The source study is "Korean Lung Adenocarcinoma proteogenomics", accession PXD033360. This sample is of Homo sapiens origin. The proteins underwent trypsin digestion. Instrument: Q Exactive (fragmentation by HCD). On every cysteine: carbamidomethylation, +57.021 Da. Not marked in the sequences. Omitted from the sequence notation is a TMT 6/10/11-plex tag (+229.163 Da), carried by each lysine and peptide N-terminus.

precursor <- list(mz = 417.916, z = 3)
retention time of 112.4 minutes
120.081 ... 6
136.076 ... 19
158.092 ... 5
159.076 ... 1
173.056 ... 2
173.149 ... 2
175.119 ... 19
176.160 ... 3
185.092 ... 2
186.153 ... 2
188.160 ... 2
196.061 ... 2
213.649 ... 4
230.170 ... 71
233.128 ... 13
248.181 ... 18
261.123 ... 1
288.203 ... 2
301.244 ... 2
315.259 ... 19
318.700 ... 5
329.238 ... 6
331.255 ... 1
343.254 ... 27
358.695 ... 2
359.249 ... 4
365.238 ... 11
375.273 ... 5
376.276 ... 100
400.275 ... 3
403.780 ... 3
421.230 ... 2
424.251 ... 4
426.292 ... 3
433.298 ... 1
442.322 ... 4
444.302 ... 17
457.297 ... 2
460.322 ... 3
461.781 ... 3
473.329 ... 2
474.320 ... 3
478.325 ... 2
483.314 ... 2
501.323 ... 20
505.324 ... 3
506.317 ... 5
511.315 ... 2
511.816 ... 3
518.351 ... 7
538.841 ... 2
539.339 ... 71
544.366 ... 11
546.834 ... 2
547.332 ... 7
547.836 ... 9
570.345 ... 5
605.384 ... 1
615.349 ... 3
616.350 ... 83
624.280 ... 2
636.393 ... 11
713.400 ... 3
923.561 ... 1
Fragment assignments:
y1+ 376.276
y2+ 539.339
y3+ 636.393
y3++ 318.700
b1+ 343.254
b2+ 444.302
b3+ 501.323
b4+ 616.350
b5+ 713.400
y1-NH3+ 359.249
b2-H2O+ 426.292
b3-H2O+ 483.314
a1+ 315.259
a3+ 473.329
int. TG 159.076
int. GD 173.056
int. PY-CO 233.128
int. PY 261.123
Y immonium 136.076
intact tag 230.170
Possible identities:
1. ITGDPYK (0.99)
Modifications: only the fixed ones | Calculated mass: 1250.7276 Da | Intensity explained: 72% | Bonds covered: 6 of 6 | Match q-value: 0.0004 | Taxon: Homo sapiens | Precursor neutral mass: 1250.726 Da